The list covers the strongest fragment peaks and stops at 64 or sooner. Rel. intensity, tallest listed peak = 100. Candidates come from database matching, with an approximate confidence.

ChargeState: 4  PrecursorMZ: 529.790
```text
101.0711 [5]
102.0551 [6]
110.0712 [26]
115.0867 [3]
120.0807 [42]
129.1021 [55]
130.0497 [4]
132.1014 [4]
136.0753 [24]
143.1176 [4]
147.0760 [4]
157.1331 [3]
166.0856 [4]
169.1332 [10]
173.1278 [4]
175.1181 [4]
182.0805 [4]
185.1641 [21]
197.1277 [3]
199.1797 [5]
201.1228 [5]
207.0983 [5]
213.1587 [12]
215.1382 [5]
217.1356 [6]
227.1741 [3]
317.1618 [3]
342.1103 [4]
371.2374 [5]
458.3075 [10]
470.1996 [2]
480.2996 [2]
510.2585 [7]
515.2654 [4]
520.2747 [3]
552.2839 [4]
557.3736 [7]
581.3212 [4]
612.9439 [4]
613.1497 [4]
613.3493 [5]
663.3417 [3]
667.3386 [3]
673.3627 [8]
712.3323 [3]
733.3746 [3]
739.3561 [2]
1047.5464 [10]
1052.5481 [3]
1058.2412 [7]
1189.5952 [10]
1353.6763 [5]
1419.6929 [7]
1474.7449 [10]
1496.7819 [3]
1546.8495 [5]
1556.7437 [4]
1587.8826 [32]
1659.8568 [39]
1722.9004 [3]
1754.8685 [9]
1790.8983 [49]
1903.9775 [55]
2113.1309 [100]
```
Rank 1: VLLMGKEGVHGGLINKKC[+57.0215]Y
Reliability: high, 99%
Other candidates: none
Elemental formula: C94H158N26O25S2
Calculated mass: 2115.1333 Da
Matched intensity: 40%
Cleavages seen: 10 of 18
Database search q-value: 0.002
Source protein: Profilin-1 (Pfn1, P62962)
Measured neutral mass: 2115.131 Da
Order taken from the database: V1-L2, G5-K6, E7-V9, G11-I14, N15-K16
Labelled peaks:
y17: 1903.9775
y16: 1790.8983
y15: 1659.8568
immonium H: 110.0712
immonium Y: 136.0753
a2: 185.1641
b2: 213.1587
y13: 1474.7449
y10: 1189.5952
b10-NH3: 1047.5464
immonium E: 102.0551
internal-NKK: 371.2374
y1: 182.0805
y2: 342.1103
internal-MGK: 317.1618
y9: 1052.5481
y5: 712.3323
y3: 470.1996

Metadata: The sample was taken from Mus musculus. Recorded for this sample: extract: 80% acetonitrile supernatant, HLB solid phase extraction, reduced and alkylated peptides. Which protease was used? None; the peptides were measured undigested. Tandem mass spectra were obtained on Q Exactive.